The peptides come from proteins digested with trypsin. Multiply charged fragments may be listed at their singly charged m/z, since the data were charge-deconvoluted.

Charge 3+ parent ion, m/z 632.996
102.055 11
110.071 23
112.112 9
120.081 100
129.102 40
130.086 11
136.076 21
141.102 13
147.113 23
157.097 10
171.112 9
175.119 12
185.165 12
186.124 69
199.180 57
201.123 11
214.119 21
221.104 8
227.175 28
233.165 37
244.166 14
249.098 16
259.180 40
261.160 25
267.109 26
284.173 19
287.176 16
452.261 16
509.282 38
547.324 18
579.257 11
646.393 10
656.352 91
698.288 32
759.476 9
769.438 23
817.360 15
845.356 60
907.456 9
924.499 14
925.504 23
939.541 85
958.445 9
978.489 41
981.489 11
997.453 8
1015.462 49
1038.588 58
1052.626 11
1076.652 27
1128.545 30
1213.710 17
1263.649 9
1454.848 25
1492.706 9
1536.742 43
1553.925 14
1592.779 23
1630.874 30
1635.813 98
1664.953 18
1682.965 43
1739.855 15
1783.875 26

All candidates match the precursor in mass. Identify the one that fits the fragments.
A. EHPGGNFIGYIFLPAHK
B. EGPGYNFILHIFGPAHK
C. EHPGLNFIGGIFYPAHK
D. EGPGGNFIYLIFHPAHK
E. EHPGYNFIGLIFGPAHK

EHPGYNFIGLIFGPAHK, choice E. Match counts for b and y ions: 5 for A, 7 for B, 5 for C, 3 for D and 15 for E.

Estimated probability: 99%
Fragment matches: 147.11 [y1], 284.17 [y2], 452.26 [y4], 509.28 [y5], 656.35 [y6], 769.44 [y7], 939.54 [y9], 1052.63 [y10], 1630.87 [y15], 267.11 [b2], 698.29 [b6], 845.36 [b7], 958.45 [b8], 1015.46 [b9], 1128.55 [b10], 129.10 [y1-H2O], 130.09 [y1-NH3], 249.10 [b2-H2O], 997.45 [b9-H2O], 102.06 [a1], 817.36 [a7], 171.11 [int. IG], 199.18 [int. LI-CO], 227.18 [int. LI], 233.17 [int. FI-CO], 261.16 [int. FI], 579.26 [int. PGYNF], 110.07 [immonium H], 120.08 [immonium F], 136.08 [immonium Y]